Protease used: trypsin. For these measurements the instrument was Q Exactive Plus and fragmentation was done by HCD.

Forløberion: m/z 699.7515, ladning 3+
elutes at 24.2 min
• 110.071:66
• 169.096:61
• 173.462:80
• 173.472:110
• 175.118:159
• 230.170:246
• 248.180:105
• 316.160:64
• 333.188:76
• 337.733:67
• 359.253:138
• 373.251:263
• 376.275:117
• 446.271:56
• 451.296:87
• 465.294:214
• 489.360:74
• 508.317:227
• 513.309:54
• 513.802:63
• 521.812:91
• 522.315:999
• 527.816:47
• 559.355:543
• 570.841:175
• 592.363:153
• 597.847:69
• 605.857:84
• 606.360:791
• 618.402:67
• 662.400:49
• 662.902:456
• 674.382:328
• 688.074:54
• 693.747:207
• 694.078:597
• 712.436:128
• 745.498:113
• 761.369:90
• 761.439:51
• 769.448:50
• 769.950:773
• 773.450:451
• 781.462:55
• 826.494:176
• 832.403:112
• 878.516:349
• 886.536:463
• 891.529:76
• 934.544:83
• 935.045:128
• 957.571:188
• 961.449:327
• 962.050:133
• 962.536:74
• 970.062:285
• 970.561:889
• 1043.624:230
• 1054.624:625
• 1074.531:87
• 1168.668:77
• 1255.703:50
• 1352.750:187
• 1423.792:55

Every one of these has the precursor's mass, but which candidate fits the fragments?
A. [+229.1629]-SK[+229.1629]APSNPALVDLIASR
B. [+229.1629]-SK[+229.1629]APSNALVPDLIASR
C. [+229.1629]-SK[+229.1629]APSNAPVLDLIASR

Answer: A ([+229.1629]-SK[+229.1629]APSNPALVDLIASR).

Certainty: 99%
Fragment ions: 169.096 internal AP, 175.118 y1, 230.170 whole tag, 316.160 y3-NH3, 333.188 y3, 337.733 b2(2+), 373.251 b3(2+), 446.271 y4, 465.294 b5(2+), 513.309 b6-H2O(2+), 513.802 b6-NH3(2+), 522.315 b6(2+), 527.816 y10(2+), 559.355 y5, 570.841 b7(2+), 597.847 b8-NH3(2+), 606.360 b8(2+), 662.902 b9(2+), 674.382 y6, 693.747 parent-H2O(3+), 694.078 parent-NH3(3+), 712.436 b10(2+), 745.498 b3, 761.439 b11-NH3(2+), 769.950 b11(2+), 773.450 y7, 826.494 b12(2+), 886.536 y8, 957.571 y9, 1043.624 b6, 1054.624 y10, 1168.668 y11, 1255.703 y12, 1352.750 y13, 1423.792 y14